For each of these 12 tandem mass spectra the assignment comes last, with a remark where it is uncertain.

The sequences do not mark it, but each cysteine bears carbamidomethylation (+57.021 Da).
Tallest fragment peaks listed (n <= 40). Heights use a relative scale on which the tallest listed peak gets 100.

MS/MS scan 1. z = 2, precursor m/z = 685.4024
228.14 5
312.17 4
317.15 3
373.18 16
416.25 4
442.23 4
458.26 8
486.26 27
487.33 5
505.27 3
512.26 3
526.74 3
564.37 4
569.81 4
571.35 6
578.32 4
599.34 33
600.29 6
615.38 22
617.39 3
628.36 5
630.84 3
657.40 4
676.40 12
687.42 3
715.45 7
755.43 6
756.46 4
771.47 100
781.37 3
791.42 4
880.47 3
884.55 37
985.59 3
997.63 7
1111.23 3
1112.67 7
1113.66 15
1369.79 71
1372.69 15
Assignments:
VQ internal 228.14
b3 373.18
a4 458.26
b4 486.26
y4 487.33
a5 571.35
b5 599.34
y5 615.38
parent-18^2 676.40
b7 755.43
y7 771.47
y8 884.55
y9 997.63
y10 1112.67
Candidates, best first:
- GK(lac)DLIGVQNLLK (prob. 0.90)
Precursor mass error: -5.4 ppm | Source protein: Spectrin alpha chain, non-erythrocytic 1 (Sptan1, P16546) | Location: 813-824

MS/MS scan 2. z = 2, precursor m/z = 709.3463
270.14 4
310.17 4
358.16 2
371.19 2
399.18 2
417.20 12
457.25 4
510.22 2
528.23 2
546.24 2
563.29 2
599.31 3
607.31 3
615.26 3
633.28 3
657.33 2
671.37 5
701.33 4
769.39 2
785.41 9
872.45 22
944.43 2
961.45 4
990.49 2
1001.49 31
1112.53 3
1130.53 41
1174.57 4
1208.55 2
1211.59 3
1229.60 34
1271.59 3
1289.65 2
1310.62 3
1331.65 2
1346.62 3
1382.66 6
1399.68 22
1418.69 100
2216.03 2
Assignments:
b3-18 270.14
y2 310.17
b4-18 399.18
b4 417.20
y3 457.25
b5-18 528.23
b5 546.24
b6-18 615.26
b6 633.28
y4 671.37
y5 785.41
y6 872.45
b8-17 944.43
b8 961.45
y7 1001.49
y8-18 1112.53
y8 1130.53
y9-18 1211.59
y9 1229.60
b10 1271.59
Candidates, best first:
- STVEESNK(hib)FYK (prob. 0.90)
Precursor mass error: +0.5 ppm | Source protein: Methylmalonyl-CoA mutase, mitochondrial (Mmut, P16332) | Location: 112-122

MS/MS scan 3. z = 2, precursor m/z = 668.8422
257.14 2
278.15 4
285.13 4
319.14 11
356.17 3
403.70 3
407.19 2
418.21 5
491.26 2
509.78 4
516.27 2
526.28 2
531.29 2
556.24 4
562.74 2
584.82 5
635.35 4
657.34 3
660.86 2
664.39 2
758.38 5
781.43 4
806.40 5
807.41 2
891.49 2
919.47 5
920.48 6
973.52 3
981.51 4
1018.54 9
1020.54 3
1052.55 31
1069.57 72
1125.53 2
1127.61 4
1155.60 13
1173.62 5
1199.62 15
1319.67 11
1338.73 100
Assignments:
a2 257.14
b2 285.13
y2 319.14
b3 356.17
b7^2 403.70
y3 418.21
y8^2 491.26
b9^2 509.78
y4 531.29
b5 556.24
y6 781.43
b7 806.40
a8 891.49
b8 919.47
y8 981.51
b9 1018.54
y9 1052.55
a10 1127.61
b10 1155.60
y10 1199.62
Candidates, best first:
- HFAAELHIVHY (prob. 0.99)
Precursor mass error: -1.9 ppm

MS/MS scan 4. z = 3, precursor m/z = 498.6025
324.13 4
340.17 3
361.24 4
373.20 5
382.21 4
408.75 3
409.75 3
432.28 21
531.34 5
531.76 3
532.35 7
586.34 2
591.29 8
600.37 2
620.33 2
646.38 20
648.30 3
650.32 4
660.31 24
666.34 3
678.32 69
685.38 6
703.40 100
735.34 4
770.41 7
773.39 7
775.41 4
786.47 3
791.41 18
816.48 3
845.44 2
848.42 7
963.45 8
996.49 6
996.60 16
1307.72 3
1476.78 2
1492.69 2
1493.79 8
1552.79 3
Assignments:
b3 324.13
y2 361.24
y7^2 408.75
y3 432.28
y4 531.34
b11^2 531.76
b6 591.29
y5 646.38
a7 650.32
b7-18 660.31
b7 678.32
y6-18 685.38
y6 703.40
b8-18 773.39
b8 791.41
y7 816.48
b9 848.42
b10 963.45
y12 1307.72
parent 1493.79
Candidates, best first:
- GEHPGLSIGDVAK(hib)K (prob. 0.90)
Precursor mass error: -1.9 ppm | Source protein: High mobility group protein B1 (Hmgb1, P63158) | Location: 115-128

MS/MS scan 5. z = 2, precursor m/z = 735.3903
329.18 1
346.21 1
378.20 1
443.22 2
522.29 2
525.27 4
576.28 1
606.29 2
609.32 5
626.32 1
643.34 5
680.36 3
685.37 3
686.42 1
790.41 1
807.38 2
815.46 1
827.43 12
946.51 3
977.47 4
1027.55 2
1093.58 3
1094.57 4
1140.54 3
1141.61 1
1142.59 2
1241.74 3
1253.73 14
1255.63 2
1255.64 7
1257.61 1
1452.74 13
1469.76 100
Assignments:
b3 329.18
b4 443.22
y4 522.29
y5 609.32
b5-17 626.32
b5 643.34
y6 680.36
b6 790.41
y7 827.43
y8 1027.55
y9 1141.61
y10 1255.63
parent 1469.76
Candidates, best first:
- TLNNK(lac)FASFIDK (prob. 0.90)
Precursor mass error: +6.7 ppm

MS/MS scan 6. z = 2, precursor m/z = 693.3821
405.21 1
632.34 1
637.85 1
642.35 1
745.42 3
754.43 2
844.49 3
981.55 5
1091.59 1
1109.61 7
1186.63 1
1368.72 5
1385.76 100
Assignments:
b3 405.21
y4 632.34
y5 745.42
b6 754.43
y6 844.49
y7 981.55
y8-18 1091.59
y8 1109.61
parent 1385.76
Candidates, best first:
- IYQHVINK(hib)ER (prob. 0.80)

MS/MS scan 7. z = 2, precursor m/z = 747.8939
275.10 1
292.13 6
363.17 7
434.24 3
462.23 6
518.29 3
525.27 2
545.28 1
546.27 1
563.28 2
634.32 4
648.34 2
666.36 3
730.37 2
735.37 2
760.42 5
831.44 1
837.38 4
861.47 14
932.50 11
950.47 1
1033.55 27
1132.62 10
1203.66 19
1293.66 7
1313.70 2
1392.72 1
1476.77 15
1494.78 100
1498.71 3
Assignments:
b2-17 275.10
b2 292.13
b3 363.17
a4 434.24
b4 462.23
y3 518.29
b5-18 545.28
b5 563.28
b6 634.32
y11^2 666.36
b7 735.37
y5 760.42
y6 861.47
y7 932.50
y8 1033.55
y9 1132.62
y10 1203.66
y11-18 1313.70
parent 1494.78
Candidates, best first:
- YQAVTATLEEK(hib)R (prob. 0.90)
Precursor mass error: +0.5 ppm

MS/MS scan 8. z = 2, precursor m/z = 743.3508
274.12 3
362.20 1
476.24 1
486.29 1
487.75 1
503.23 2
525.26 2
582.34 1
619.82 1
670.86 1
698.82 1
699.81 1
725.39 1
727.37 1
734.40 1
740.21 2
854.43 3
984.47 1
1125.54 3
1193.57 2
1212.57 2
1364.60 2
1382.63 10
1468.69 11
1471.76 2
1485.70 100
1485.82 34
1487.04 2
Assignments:
b2 274.12
y3 362.20
b5 503.23
y4 525.26
y5 725.39
y6 854.43
y9 1125.54
y10 1212.57
Candidates, best first:
- CLSAAEEK(lac)YSQK (prob. 0.40)

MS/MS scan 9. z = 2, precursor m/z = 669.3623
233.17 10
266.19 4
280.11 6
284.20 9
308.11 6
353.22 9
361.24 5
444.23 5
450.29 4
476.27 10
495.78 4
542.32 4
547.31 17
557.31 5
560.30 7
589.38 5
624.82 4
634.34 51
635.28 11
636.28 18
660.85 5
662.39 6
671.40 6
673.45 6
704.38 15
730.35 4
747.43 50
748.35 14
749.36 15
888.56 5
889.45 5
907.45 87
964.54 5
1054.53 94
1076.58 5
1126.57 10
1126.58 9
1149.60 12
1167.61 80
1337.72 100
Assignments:
b3-18 266.19
b3 284.20
y2 361.24
y3 476.27
y4 547.31
y5 634.34
parent-17^2 660.85
b6 704.38
y6 747.43
y7-18 889.45
y7 907.45
y8 1054.53
y9-18 1149.60
y9 1167.61
Candidates, best first:
- AVIFCLSADK(hib)K (prob. 0.90)
Precursor mass error: +3.0 ppm | Source protein: Destrin (Dstn, Q9R0P5) | Location: 35-45

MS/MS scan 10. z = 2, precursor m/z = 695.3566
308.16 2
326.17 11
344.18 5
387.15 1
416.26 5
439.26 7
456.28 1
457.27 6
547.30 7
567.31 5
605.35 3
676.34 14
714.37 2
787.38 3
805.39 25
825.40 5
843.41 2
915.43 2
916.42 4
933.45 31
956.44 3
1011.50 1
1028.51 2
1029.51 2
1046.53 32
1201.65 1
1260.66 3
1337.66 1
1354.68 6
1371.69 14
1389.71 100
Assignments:
b2-18 326.17
b2 344.18
QEE internal 387.15
y3 416.26
b3-18 439.26
K(hib)LQ internal 456.28
b3 457.27
y4 547.30
b4-18 567.31
y5 676.34
b5 714.37
y6-18 787.38
y6 805.39
b6-18 825.40
b6 843.41
y7-18 915.43
y7-17 916.42
y7 933.45
b7-18 956.44
y8-18 1028.51
y8-17 1029.51
y8 1046.53
y9 1260.66
parent 1389.71
Candidates, best first:
- EK(hib)LQEEMLQR (prob. 0.90)
Precursor mass error: +1.2 ppm | Source protein: Vimentin (Vim, P20152) | Location: 187-196

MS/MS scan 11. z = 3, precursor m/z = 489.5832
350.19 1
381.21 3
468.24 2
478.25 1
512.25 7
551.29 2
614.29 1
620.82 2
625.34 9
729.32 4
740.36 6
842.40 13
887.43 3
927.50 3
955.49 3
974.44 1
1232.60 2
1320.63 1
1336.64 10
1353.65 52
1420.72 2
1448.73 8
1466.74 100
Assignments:
y3 381.21
b7^2 478.25
y4 512.25
y8^2 551.29
DHK(hib)F internal 614.29
y5 625.34
y6 740.36
b6 842.40
y7 887.43
a7 927.50
b7 955.49
b10 1320.63
y10 1353.65
parent 1466.74
Candidates, best first:
- LDHK(hib)FDLMYAK (prob. 0.90)
Precursor mass error: +0.2 ppm

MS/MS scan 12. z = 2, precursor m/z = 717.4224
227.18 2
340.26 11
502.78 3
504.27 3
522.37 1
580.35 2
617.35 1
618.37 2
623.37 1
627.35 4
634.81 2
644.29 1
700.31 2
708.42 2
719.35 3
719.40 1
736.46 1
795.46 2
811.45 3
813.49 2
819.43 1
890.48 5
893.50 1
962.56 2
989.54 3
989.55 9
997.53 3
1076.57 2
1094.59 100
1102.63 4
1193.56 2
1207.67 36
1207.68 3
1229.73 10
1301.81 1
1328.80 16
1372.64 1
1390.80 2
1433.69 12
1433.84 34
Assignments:
b2 227.18
b3 340.26
b6 623.37
y5 627.35
parent-18^2 708.42
b7 736.46
y9 997.53
y10-18 1076.57
y10 1094.59
y11 1207.67
b11 1229.73
b12 1328.80
parent 1433.84
Candidates, best first:
- LLLPGELAK(hib)HAVS (prob. 0.90)
Precursor mass error: +0.9 ppm

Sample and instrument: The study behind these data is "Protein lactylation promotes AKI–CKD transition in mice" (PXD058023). Biological source: Mus musculus. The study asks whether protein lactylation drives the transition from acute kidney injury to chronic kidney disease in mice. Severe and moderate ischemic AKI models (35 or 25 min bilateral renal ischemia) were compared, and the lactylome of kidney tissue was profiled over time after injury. Proteins were subjected to digestion with trypsin. Spectrometer: timsTOF Pro. Peaks come from MaxQuant's processed lists, in which most multiply charged fragments are given as 1+.